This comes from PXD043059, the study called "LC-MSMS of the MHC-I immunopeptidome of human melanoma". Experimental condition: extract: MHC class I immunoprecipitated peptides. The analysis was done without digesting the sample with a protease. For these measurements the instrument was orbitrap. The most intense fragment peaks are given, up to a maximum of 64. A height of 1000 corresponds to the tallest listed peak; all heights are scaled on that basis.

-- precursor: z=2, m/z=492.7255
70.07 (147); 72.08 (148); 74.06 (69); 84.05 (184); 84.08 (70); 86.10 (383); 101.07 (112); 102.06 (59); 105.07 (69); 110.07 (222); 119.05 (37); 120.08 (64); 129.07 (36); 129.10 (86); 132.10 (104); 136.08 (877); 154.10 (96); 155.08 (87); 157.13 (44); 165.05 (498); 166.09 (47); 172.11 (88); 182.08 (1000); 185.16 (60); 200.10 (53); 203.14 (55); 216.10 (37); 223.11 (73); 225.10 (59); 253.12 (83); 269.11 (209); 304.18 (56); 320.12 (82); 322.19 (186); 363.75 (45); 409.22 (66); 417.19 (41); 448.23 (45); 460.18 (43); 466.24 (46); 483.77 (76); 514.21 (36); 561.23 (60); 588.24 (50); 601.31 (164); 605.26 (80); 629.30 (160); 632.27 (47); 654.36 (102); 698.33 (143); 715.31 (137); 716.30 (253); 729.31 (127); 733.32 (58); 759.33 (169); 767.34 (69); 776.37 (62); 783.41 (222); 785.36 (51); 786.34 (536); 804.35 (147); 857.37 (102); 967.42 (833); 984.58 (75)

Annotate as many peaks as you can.
ion	m/z
imm(L/I)	86.10
imm(H)	110.07
imm(Y)	136.08
a2	157.13
y1	182.08
y2	269.11
b3-H2O	304.18
b3	322.19
b4	409.22
b5-H2O	448.23
b5	466.24
a6	601.31
b6	629.30
b7-H2O	698.33
b8-H2O	785.36

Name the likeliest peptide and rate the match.
- ALHSGYSSY - 99%

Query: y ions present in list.
y1 and y2.